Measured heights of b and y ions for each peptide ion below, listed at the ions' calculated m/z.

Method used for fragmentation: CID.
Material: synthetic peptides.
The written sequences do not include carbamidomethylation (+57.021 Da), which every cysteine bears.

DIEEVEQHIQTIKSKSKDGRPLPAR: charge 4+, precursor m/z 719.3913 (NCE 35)
229.118, 3% <b2>
237.154, 1% <y6³⁺>
246.156, 1% <y2>
256.161, 1% <y7³⁺>
277.176, 1% <y5²⁺>
294.503, 1% <y8³⁺>
337.202, 1% <y9³⁺>
343.209, 2% <y3>
355.227, 1% <y6²⁺>
358.161, 5% <b3>
366.212, 1% <y10³⁺>
383.738, 67% <y7²⁺>
408.911, 1% <y11³⁺>
437.921, 1% <y12³⁺>
441.251, 5% <y8²⁺>
456.293, 2% <y4>
480.620, 2% <y13³⁺>
487.203, 8% <b4>
505.299, 1% <y9²⁺>
518.314, 3% <y14³⁺>
547.262, 1% <b9²⁺>
548.815, 5% <y10²⁺>
550.949, 2% <b14³⁺>
551.997, 6% <y15³⁺>
553.346, 15% <y5>
586.272, 7% <b5>
593.648, 3% <b15³⁺>
594.683, 5% <y16³⁺>
611.291, 3% <b10²⁺>
612.862, 5% <y11²⁺>
632.378, 11% <y17³⁺>
656.378, 17% <y12²⁺>
661.815, 22% <b11²⁺>
665.357, 4% <b17³⁺>
678.064, 14% <y18³⁺>
709.447, 4% <y6>
715.314, 1% <b6>
720.750, 2% <y19³⁺>
722.706, 1% <b19³⁺>
766.468, 5% <y7>
776.968, 5% <y14²⁺>
782.404, 3% <b13²⁺>
796.787, 80% <y21³⁺>
825.920, 3% <b14²⁺>
827.492, 14% <y15²⁺>
839.801, 50% <y22³⁺>
843.373, 4% <b7>
877.136, 33% <b23³⁺>
881.495, 3% <y8>
882.816, 100% <y23³⁺>
889.968, 4% <b15²⁺>
891.521, 11% <y16²⁺>
900.815, 5% <b24³⁺>
920.510, 10% <y24³⁺>
933.484, 4% <b16²⁺>
948.063, 6% <y17²⁺>
980.432, 3% <b8>
997.531, 3% <b17²⁺>
1009.590, 1% <y9>
1016.592, 7% <y18²⁺>
1055.045, 70% <b18²⁺>
1080.622, 2% <y19²⁺>
1083.556, 1% <b19²⁺>
1093.516, 2% <b9>
1096.622, 1% <y10>
1145.143, 1% <y20²⁺>
1161.606, 1% <b20²⁺>
1194.677, 1% <y21²⁺>
1221.575, 1% <b10>
1224.717, 1% <y11>
1259.198, 1% <y22²⁺>
1266.674, 1% <b22²⁺>
1311.749, 1% <y12>
1322.622, 1% <b11>
1323.720, 1% <y23²⁺>
1435.706, 1% <b12>
1439.844, 1% <y13>
1563.801, 1% <b13>

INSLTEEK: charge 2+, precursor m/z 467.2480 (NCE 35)
147.113, 1% <y1>
228.134, 33% <b2>
276.155, 9% <y2>
310.169, 1% <y5²⁺>
315.166, 6% <b3>
353.685, 1% <y6²⁺>
405.198, 5% <y3>
428.250, 2% <b4>
506.246, 23% <y4>
529.298, 1% <b5>
619.330, 13% <y5>
658.341, 3% <b6>
706.362, 100% <y6>
787.383, 2% <b7>
820.405, 23% <y7>

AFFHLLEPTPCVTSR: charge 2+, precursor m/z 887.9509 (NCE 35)
262.151, 1% <y2>
363.199, 2% <y3>
366.181, 1% <b3>
459.229, 2% <y8²⁺>
462.267, 1% <y4>
478.255, 1% <b8²⁺>
503.240, 11% <b4>
577.306, 1% <b10²⁺>
580.292, 1% <y10²⁺>
616.324, 30% <b5>
622.298, 1% <y5>
657.321, 2% <b11²⁺>
705.364, 17% <y12²⁺>
706.855, 2% <b12²⁺>
719.350, 13% <y6>
729.408, 31% <b6>
757.379, 3% <b13²⁺>
778.898, 6% <y13²⁺>
800.895, 2% <b14²⁺>
820.398, 2% <y7>
852.432, 4% <y14²⁺>
858.451, 68% <b7>
917.451, 100% <y8>
955.504, 1% <b8>
1046.494, 43% <y9>
1056.551, 3% <b9>
1153.604, 1% <b10>
1159.578, 47% <y10>
1272.662, 16% <y11>
1313.635, 1% <b11>
1409.721, 2% <y12>
1412.703, 4% <b12>
1513.751, 1% <b13>
1556.789, 1% <y13>
1600.783, 1% <b14>

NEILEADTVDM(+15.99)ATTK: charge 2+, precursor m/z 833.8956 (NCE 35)
244.093, 4% <b2>
248.160, 2% <y2>
349.208, 17% <y3>
357.177, 45% <b3>
391.192, 2% <y7²⁺>
420.245, 17% <y4>
441.715, 1% <y8²⁺>
470.261, 20% <b4>
534.747, 1% <y10²⁺>
567.281, 14% <y5>
599.269, 31% <y11²⁺>
599.304, 31% <b5>
655.811, 2% <y12²⁺>
670.341, 26% <b6>
682.308, 100% <y6>
712.353, 19% <y13²⁺>
776.874, 8% <y14²⁺>
781.376, 23% <y7>
785.368, 23% <b7>
882.424, 44% <y8>
886.415, 15% <b8>
985.484, 32% <b9>
997.451, 72% <y9>
1068.488, 77% <y10>
1100.511, 9% <b10>
1197.530, 61% <y11>
1247.546, 12% <b11>
1310.614, 69% <y12>
1318.583, 15% <b12>
1419.631, 12% <b13>
1423.698, 17% <y13>
1520.678, 5% <b14>

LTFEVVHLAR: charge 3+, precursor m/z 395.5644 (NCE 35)
175.119, 1% <y1>
180.124, 1% <y3²⁺>
215.139, 10% <b2>
246.156, 1% <y2>
248.653, 1% <y4²⁺>
298.187, 1% <y5²⁺>
347.722, 2% <y6²⁺>
359.240, 1% <y3>
362.207, 1% <b3>
412.243, 4% <y7²⁺>
413.727, 1% <b7²⁺>
470.269, 1% <b8²⁺>
485.777, 100% <y8²⁺>
491.250, 1% <b4>
496.299, 1% <y4>
505.787, 1% <b9²⁺>
536.301, 12% <y9²⁺>
590.318, 1% <b5>
595.367, 1% <y5>
694.436, 1% <y6>
823.478, 1% <y7>
826.446, 1% <b7>

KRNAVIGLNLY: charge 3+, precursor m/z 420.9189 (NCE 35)
143.105, 1% <b2²⁺>
182.081, 12% <y1>
200.127, 1% <b3²⁺>
235.645, 1% <b4²⁺>
285.180, 1% <b5²⁺>
285.203, 1% <b2>
295.165, 1% <y2>
341.722, 1% <b6²⁺>
370.232, 1% <b7²⁺>
399.246, 1% <b3>
409.208, 3% <y3>
426.774, 1% <b8²⁺>
470.283, 1% <b4>
483.796, 10% <b9²⁺>
540.338, 100% <b10²⁺>
566.827, 1% <y10²⁺>
569.352, 1% <b5>
579.314, 1% <y5>
682.436, 1% <b6>
692.398, 1% <y6>
739.457, 1% <b7>
852.541, 1% <b8>
862.503, 1% <y8>
966.584, 1% <b9>

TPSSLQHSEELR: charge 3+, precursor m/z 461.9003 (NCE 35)
175.119, 1% <y1>
199.108, 20% <b2>
273.648, 1% <y4²⁺>
286.140, 1% <b3>
288.203, 20% <y2>
317.164, 1% <y5²⁺>
373.172, 4% <b4>
376.190, 9% <b7²⁺>
385.693, 69% <y6²⁺>
417.246, 3% <y3>
419.706, 4% <b8²⁺>
449.723, 34% <y7²⁺>
484.228, 2% <b9²⁺>
486.256, 1% <b5>
506.265, 10% <y8²⁺>
546.288, 5% <y4>
548.749, 14% <b10²⁺>
549.781, 13% <y9²⁺>
593.297, 100% <y10²⁺>
614.314, 3% <b6>
633.320, 17% <y5>
641.823, 26% <y11²⁺>
751.373, 1% <b7>
770.379, 4% <y6>
838.405, 1% <b8>
898.438, 3% <y7>
967.448, 1% <b9>
1011.522, 1% <y8>

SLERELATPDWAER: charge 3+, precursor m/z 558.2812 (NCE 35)
175.119, 8% <y1>
201.123, 9% <b2>
281.143, 5% <y4²⁺>
304.162, 5% <y2>
308.158, 2% <b5²⁺>
330.166, 3% <b3>
338.656, 2% <y5²⁺>
364.701, 6% <b6²⁺>
375.199, 13% <y3>
387.182, 100% <y6²⁺>
400.219, 13% <b7²⁺>
437.706, 28% <y7²⁺>
450.743, 35% <b8²⁺>
473.225, 10% <y8²⁺>
486.267, 16% <b4>
499.269, 12% <b9²⁺>
529.767, 21% <y9²⁺>
556.783, 1% <b10²⁺>
561.278, 9% <y4>
594.288, 4% <y10²⁺>
615.310, 13% <b5>
649.822, 7% <b11²⁺>
672.339, 6% <y11²⁺>
676.305, 24% <y5>
685.341, 8% <b12²⁺>
728.394, 42% <b6>
736.860, 17% <y12²⁺>
749.862, 8% <b13²⁺>
773.358, 64% <y6>
793.402, 4% <y13²⁺>
799.431, 19% <b7>
874.405, 24% <y7>
900.479, 36% <b8>
945.442, 3% <y8>
997.531, 1% <b9>
1112.558, 1% <b10>
1369.675, 1% <b12>